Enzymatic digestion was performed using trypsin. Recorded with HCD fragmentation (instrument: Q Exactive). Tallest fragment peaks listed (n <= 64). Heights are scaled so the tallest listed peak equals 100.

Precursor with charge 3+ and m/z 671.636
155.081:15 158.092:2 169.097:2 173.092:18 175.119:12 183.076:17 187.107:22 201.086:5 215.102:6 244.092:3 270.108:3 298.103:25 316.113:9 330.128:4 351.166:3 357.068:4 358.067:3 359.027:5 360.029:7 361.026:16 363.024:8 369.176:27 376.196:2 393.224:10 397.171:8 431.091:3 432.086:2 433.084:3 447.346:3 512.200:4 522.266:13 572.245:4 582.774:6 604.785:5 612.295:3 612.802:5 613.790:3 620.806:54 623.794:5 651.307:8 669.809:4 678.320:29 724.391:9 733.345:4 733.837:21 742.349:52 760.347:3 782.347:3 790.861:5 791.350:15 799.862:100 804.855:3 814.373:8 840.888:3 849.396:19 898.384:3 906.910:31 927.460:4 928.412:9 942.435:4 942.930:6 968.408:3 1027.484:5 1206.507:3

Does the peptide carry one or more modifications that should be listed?
No, nothing to report.

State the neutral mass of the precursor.
2011.886 Da = 3 × (m/z − 1.00728).

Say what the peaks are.
| m/z | ion |
|---|---|
| 158.09 | y1-NH3 |
| 173.09 | a2 |
| 175.12 | y1 |
| 183.08 | b2-H2O |
| 187.11 | int(DV-CO) |
| 201.09 | b2 |
| 215.10 | int(DV) |
| 244.09 | int(DQ) |
| 298.10 | b3-H2O |
| 316.11 | b3 |
| 330.13 | int(DVD) |
| 376.20 | y3-NH3 |
| 393.22 | y3 |
| 397.17 | b4-H2O |
| 512.20 | b5-H2O |
| 522.27 | y4 |
| 612.30 | y10-NH3²⁺ |
| 620.81 | y10²⁺ |
| 651.31 | y5 |
| 669.81 | y11-NH3²⁺ |
| 678.32 | y11²⁺ |
| 733.35 | y12-H2O²⁺ |
| 733.84 | y12-NH3²⁺ |
| 742.35 | y12²⁺ |
| 790.86 | y13-H2O²⁺ |
| 791.35 | y13-NH3²⁺ |
| 799.86 | y13²⁺ |
| 814.37 | y6 |
| 840.89 | y14-NH3²⁺ |
| 849.40 | y14²⁺ |
| 906.91 | y15²⁺ |
| 928.41 | y7 |
| 942.44 | y16²⁺ |
| 942.93 | y16²⁺ isotope |
| 968.41 | b9-H2O |
| 1027.48 | y8 |

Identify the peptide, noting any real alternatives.
EADVDQDGRVNYEEFAR
Probability correct: 0.99